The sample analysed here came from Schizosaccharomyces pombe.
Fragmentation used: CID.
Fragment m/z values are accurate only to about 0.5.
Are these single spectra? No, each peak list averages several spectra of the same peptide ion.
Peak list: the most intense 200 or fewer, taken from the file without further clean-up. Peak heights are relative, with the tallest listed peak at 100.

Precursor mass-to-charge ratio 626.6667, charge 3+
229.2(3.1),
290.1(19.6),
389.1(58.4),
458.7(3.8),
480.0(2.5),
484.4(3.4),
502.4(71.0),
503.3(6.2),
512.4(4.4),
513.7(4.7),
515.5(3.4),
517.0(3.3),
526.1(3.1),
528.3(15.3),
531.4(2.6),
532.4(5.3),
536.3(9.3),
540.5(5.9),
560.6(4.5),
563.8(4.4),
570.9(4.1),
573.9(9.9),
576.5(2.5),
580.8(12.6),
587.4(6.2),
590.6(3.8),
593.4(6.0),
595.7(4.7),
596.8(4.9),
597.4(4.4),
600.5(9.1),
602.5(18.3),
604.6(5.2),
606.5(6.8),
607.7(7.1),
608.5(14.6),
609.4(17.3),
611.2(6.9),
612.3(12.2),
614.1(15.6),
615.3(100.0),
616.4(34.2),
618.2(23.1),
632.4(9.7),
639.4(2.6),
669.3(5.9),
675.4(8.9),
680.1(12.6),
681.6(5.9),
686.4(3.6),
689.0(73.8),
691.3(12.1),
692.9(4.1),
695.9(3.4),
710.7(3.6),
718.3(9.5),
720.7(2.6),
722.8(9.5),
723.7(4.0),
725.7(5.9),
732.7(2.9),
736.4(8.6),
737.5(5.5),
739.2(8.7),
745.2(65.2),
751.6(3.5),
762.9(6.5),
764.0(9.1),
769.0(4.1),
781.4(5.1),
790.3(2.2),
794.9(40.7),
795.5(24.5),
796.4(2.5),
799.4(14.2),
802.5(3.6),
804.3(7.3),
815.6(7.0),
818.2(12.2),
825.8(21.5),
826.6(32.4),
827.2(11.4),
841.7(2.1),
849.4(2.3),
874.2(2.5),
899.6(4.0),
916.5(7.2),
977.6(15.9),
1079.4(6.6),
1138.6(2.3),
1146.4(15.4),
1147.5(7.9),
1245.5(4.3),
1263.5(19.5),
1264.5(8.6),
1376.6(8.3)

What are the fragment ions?
b2 (229.2); y2 (290.1); y3 (389.1); y8 2+ (458.7); y4 (502.4); y4 13C (503.3); b5 (528.3); b11-H2O 2+ (573.9); y10 2+ (596.8); y5 or b6 (615.3); y11 2+ or b12 2+ (632.4); b13-H2O 2+ (680.1); b7 (686.4); b13 2+ (689.0); b14-H2O 2+ (736.4); b14 2+ (745.2); b8-H2O (781.4); b15 2+ (794.9); b8 (799.4); y15 2+ (825.8); y8 (916.5); y9 (1079.4); b11-H2O (1146.4); b11-H2O 13C (1147.5); b12 or y11 (1263.5); b13 (1376.6)

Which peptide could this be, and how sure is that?
VEGEISALYDSVLLVDR (high)

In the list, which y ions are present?
y2, y3, y4, y8, y9, y10 and y15.

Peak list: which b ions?
b2, b5, b7, b8, b13, b14 and b15.

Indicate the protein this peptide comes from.
Vacuolar protein sorting-associated protein 33 (vps33, Q9P7V6), residues 203 to 219.

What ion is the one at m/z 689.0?
The ion observed at m/z 689.0 is b13 2+. It represents the first 13 residues (VEGEISALYDSVL), charge 2+.